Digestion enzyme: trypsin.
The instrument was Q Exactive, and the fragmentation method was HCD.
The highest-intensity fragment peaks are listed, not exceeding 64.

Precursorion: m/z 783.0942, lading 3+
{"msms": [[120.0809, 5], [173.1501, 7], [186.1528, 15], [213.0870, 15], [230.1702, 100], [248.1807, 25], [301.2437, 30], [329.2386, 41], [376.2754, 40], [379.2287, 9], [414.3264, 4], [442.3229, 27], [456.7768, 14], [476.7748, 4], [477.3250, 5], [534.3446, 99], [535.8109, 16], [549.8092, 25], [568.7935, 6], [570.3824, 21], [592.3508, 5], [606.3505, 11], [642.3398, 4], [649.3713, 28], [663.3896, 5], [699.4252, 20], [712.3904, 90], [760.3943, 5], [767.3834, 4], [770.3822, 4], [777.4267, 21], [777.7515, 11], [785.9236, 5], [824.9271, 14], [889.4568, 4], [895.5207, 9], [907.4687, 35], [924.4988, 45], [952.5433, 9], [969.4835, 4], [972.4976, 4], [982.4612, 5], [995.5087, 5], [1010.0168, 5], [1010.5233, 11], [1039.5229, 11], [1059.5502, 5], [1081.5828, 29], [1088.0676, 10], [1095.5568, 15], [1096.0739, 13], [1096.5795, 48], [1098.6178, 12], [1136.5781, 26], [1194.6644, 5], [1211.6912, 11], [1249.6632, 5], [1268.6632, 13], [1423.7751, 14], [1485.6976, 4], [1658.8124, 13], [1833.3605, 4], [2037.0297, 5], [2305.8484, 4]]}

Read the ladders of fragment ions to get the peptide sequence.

In neutral form, the 3+ precursor at m/z 783.0942 has a mass of 2346.261 Da.

The y series is read from the C-terminus and starts from water plus a proton (19.018):
y1 376.2754: +357.2576 = K(+229.16)
y2 477.3250: +101.0496 = T
y3 534.3446: +57.0196 = G
y4 649.3713: +115.0267 = D
y5 777.4267: +128.0554 = Q
y6 924.4988: +147.0721 = F
y7 1039.5229: +115.0241 = D
y8 1136.5781: +97.0552 = P
y9 1249.6632: +113.0851 = L/I
Interval from the last y ion to the full peptide (MH+): 1097.60 = residues left unassigned

The b-ion series, read from the N-terminus, with a start of 1.007 (one proton):
b1 329.2386: +328.2313 = V with the terminal +229.16
b2 442.3229: +113.0843 = L/I
b3 570.3824: +128.0595 = Q
b4 699.4252: +129.0428 = E
b? 1098.6178: +399.1926 = residues left unassigned
b? 1211.6912: +113.0734 = L/I
b? 1423.7751: +212.0839 = a gap, perhaps D + P

Result: (+229.16)-VLQE[399.1926]LPDFQDGTK(+229.16), incomplete where a mass is shown. Leu and Ile weigh the same, so both are written L.

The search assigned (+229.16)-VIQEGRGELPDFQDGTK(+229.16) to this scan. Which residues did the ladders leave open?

GRGE weighs 399.187, for the gap of 399.1926.
The whole peptide comes to 2346.259 Da, against 2346.261 measured.

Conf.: very strong
What each peak is: 230.17 (intact tag); 534.34 (y3); 712.39 (b11++); 924.50 (y6); 329.24 (b1); 376.28 (y1); 907.47 (b14++); 301.24 (a1); 1081.58 (b8-NH3); 649.37 (y4); 442.32 (b2); 1136.58 (y8); 549.81 (b8++); 777.43 (y5); 570.38 (b3); 699.43 (b4); 213.09 (internal PD); 1423.78 (b11); 824.93 (y13++); 456.78 (b6++); 1098.62 (b8); 1010.52 (y16++ isotope); 606.35 (b9++); 1211.69 (b9); 1039.52 (y7); 895.52 (b6-NH3); 952.54 (b7-NH3); 568.79 (y8++); 1010.02 (y16++); 477.33 (y2); 1194.66 (b9-NH3); 120.08 (immonium F); 785.92 (b12++); 1249.66 (y9); 414.33 (a2); 476.77 (b7-NH3++); 889.46 (y14++)